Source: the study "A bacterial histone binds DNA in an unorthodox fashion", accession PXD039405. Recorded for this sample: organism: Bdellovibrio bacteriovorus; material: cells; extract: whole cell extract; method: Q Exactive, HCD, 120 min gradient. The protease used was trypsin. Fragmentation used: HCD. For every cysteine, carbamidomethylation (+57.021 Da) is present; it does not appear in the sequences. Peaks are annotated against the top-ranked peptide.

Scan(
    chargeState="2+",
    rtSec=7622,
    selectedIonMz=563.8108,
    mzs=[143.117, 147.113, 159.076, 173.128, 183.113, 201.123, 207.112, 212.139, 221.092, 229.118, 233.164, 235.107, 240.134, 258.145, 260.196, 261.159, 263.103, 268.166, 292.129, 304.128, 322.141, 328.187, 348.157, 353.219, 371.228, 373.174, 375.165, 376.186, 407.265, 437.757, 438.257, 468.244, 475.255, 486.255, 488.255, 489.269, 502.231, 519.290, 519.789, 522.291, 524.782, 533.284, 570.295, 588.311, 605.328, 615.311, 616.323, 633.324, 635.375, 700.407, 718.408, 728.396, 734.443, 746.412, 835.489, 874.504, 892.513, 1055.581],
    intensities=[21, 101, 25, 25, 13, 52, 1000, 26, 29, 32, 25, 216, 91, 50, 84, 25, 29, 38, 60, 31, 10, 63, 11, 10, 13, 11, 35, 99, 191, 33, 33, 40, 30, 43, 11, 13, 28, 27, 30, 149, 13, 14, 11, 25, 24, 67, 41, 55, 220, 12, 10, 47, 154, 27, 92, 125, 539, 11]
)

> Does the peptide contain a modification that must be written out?
No modification to report.

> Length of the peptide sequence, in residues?
Length: 10 residues.

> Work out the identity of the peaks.
207.112 a2+, 892.513 y8+, 635.375 y5+, 235.107 b2+, 407.265 y3+, 734.443 y6+, 522.291 y4+, 874.504 y8-H2O+, 147.113 y1+, 376.186 internal-LDF, 835.489 y7+, 240.134 internal-GTV-H2O, 260.196 y2+, 328.187 internal-VLD, 292.129 b3+, 201.123 internal-TV, 258.145 internal-GTV, 375.165 b4-H2O+, 438.257 y8-H2O++ isotope, 437.757 y8-H2O++, 229.118 internal-LD, 304.128 internal-YGT-H2O, 519.789 y9-H2O++ isotope, 475.255 internal-VLDF, 221.092 internal-YG, 263.103 internal-DF, 519.290 y9-H2O++, 173.128 internal-TV-CO, 233.164 internal-FL-CO, 261.159 internal-FL, 159.076 internal-GT, 605.328 b6+, 183.113 internal-TV-H2O, 371.228 internal-GTVL, 489.269 internal-LDFL, 1055.581 y9+, 322.141 internal-YGT

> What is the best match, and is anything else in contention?
AYGTVLDFLK
P(correct): 99%